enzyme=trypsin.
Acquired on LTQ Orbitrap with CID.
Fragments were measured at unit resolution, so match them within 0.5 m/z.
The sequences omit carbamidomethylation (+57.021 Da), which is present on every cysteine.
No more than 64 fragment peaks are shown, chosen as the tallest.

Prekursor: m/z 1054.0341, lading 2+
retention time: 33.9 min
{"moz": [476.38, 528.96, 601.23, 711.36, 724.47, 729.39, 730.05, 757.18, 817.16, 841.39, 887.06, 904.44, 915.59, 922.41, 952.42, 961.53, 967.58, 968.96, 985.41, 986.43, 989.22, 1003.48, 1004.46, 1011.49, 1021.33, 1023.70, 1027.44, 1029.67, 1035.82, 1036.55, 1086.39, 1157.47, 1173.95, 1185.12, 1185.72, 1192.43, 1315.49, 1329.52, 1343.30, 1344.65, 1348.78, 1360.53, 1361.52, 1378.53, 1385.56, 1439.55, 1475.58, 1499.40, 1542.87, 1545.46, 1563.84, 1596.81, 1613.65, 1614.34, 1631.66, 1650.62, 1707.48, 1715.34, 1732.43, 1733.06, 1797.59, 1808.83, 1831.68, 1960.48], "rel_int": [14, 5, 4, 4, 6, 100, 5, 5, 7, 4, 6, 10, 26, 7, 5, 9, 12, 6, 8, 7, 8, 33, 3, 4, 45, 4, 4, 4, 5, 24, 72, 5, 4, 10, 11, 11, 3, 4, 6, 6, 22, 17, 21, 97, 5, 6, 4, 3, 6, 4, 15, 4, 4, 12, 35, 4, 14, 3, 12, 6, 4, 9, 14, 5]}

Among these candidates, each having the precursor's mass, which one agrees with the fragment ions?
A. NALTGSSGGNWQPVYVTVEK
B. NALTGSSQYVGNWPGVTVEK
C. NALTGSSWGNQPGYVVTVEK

Candidate B. Totals of matched b and y ions: 11 for A, 21 for B and 11 for C.

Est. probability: 99%
Matched peaks: 729.39 y(7) | 1378.53 b(13) | 1086.39 y(10) | 1021.33 b(10) | 1631.66 b(16) | 1003.48 b(10)-H2O | 915.59 y(8) | 1348.78 y(12) | 1361.52 b(13)-NH3 | 1360.53 b(13)-H2O | 1563.84 y(14) | 1831.68 b(18) | 476.38 y(4) | 1707.48 y(16) | 1732.43 b(17) | 1192.43 b(12) | 1185.72 y(11) | 904.44 b(9)-H2O | 1808.83 y(17) | 961.53 y(18)²⁺ | 922.41 b(9) | 952.42 y(18)-H2O²⁺ | 711.36 y(7)-H2O | 1475.58 b(14) | 1011.49 y(9)-H2O | 1613.65 b(16)-H2O | 1029.67 y(9) | 1650.62 y(15)